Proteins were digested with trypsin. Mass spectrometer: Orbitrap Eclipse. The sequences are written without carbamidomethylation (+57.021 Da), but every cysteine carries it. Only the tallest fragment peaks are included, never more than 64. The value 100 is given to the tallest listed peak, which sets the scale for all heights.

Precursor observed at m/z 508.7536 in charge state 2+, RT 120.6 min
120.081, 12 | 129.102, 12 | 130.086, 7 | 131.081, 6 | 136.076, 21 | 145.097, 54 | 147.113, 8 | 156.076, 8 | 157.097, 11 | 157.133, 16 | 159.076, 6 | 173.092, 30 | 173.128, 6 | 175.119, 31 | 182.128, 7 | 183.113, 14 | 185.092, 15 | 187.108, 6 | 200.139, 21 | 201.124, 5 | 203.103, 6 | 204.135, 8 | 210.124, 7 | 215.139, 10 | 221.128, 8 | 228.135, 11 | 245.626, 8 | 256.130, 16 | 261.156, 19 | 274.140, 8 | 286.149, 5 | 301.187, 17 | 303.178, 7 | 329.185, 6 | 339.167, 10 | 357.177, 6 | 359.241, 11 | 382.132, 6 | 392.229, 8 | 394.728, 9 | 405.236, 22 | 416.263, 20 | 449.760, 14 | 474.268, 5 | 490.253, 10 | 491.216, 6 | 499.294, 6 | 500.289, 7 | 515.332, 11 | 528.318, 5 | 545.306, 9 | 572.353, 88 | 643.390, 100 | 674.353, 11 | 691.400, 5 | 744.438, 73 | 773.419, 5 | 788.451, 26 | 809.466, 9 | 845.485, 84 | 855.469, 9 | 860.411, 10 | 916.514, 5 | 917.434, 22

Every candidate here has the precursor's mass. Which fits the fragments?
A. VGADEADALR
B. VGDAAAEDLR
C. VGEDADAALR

Answer: A, VGADEADALR.

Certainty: 99%
Fragment ions: 175.119 = y1, 917.434 = y9, 200.139 = a3, 129.102 = a2, 157.097 = b2, 359.241 = y3, 674.353 = y6, 228.135 = b3, 860.411 = y8, 545.306 = y5, 210.124 = b3-H2O, 474.268 = y4
Likely co-fragmented peptide: TATTAGVLQR/2 at m/z 509.29, with 173.092 = b2, 274.140 = b3, 303.178 = y2, 416.263 = y3, 515.332 = y4, 572.353 = y5, 643.390 = y6, 744.438 = y7, 845.485 = y8